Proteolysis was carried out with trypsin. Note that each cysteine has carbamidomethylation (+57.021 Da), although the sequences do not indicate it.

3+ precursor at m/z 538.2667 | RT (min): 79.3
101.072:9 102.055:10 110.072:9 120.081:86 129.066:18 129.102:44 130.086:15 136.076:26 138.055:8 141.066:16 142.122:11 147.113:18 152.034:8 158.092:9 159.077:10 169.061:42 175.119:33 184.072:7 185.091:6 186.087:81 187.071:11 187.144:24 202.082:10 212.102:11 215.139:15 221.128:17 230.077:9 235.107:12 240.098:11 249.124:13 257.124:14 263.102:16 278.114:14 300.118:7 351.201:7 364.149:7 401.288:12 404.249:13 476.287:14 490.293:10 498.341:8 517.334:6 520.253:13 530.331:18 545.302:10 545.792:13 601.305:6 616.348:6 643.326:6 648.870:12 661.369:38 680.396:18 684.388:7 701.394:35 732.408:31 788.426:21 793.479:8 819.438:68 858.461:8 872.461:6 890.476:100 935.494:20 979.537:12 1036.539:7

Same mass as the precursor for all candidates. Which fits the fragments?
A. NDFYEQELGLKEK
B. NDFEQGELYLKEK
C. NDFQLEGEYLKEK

B, NDFEQGELYLKEK. b and y ions that find a matching peak: 4 for A, 7 for B and 5 for C.

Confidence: 0.99
Ion assignments: {"101.072": "imm Q", "102.055": "imm E", "120.081": "imm F", "129.102": "y1-H2O", "130.086": "y1-NH3", "136.076": "imm Y", "147.113": "y1", "202.082": "a2", "230.077": "b2", "404.249": "y3", "517.334": "y4", "545.302": "y9-H2O++", "545.792": "y9-NH3++", "680.396": "y5", "793.479": "y6", "979.537": "y8"}
Probable co-eluting peptide: GQASAMELLR (2+), giving y1 175.119, b2 186.087, b3 257.124, y3 401.288, y4 530.331, y5 661.369, y6 732.408, y7 819.438, y8 890.476